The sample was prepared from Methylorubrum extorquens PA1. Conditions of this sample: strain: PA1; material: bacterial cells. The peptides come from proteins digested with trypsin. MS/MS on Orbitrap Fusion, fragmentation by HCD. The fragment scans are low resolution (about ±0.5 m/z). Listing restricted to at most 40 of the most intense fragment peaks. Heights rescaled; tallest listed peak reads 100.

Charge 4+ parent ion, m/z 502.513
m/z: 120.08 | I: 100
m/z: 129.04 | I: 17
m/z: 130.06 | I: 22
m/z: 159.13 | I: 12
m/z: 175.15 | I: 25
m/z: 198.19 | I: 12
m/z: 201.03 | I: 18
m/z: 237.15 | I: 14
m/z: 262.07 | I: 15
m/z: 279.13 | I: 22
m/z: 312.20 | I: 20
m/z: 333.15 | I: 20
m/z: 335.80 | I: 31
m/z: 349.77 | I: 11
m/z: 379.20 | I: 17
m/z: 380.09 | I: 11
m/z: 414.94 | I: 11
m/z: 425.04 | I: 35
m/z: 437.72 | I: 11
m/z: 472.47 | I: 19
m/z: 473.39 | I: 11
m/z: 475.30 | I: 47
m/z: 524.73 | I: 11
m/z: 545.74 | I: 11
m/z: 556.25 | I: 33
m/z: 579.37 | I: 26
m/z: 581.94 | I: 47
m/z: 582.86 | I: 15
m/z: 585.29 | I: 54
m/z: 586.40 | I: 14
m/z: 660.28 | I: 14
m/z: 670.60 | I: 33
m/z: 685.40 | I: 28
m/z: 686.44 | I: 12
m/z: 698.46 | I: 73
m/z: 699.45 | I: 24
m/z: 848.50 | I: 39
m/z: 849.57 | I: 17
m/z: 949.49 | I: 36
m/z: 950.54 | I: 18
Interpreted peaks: {"175.15": "y1 +R", "312.20": "y2 +H", "556.25": "y4 +ML", "685.40": "y5 +E", "949.49": "y7 +TY", "524.73": "y8++ +V", "581.94": "y10++ +GG", "585.29": "b4", "698.46": "b5 +L", "349.77": "b5++", "475.30": "y7++ or y12+++", "848.50": "y6 or b14++", "120.08": "immonium F", "159.13": "immonium W", "586.40": "b4 13C", "686.44": "y5 13C", "699.45": "b5 13C", "950.54": "y7 13C"}
Proposed sequence: LREWLFGGVTYEMLHR, probability 99%
Modifications: none
Theoretical neutral mass: 2006.0196 Da
Backbone bonds with an ion: 9 of 15
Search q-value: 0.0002
Neutral mass: 2006.023 Da
Order not shown by the fragments: L1-W4, T10-Y11, M13-L14